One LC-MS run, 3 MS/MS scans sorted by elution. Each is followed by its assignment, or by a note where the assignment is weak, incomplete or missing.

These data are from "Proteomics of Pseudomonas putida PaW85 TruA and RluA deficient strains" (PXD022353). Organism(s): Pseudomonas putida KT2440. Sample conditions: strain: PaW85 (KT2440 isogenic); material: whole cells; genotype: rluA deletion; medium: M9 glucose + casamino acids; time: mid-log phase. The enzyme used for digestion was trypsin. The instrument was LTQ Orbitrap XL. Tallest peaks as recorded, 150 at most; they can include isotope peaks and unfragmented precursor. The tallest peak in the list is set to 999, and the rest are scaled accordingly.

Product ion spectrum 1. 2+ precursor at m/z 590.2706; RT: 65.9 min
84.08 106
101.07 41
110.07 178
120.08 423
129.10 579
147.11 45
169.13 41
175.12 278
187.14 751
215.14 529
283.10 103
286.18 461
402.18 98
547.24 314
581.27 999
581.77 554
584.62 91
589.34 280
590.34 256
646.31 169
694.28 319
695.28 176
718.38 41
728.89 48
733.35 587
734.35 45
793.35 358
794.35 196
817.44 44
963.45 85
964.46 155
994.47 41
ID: QGGGFSVEQDR (confidence 0.95)
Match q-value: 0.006
Organism: Pseudomonas putida
Neutral mass: 1178.527 Da
Fragment matches: 581.27 prec-H2O++, 733.35 y6, 581.77 prec-H2O++ 13C, 120.08 imm. F, 547.24 y4, 175.12 y1, 646.31 y5, 283.10 b4-NH3, 734.35 y6 13C, 994.47 y9, 101.07 a1
Probably co-isolated: TLAVVGESGC[+57.0215]GK [z=2] - 147.11 y1, 215.14 b2, 286.18 b3, 694.28 y7, 793.35 y8, 963.45 y10

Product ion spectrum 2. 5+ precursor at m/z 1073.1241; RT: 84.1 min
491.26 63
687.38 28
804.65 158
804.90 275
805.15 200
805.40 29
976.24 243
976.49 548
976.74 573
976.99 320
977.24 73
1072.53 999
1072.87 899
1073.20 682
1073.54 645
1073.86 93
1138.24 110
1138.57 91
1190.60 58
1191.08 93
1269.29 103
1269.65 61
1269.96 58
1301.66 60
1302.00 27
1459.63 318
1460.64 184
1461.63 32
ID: no peptide assigned
Neutral mass: 5360.584 Da

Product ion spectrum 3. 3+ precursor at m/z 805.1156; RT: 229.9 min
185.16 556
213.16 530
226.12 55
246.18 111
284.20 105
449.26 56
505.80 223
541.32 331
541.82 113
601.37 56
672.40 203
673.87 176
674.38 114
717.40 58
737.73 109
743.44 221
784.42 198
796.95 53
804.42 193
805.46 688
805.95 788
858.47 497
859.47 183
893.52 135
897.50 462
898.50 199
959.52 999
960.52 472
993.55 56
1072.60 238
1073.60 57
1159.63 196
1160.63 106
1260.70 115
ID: unidentified
Neutral mass: 2412.325 Da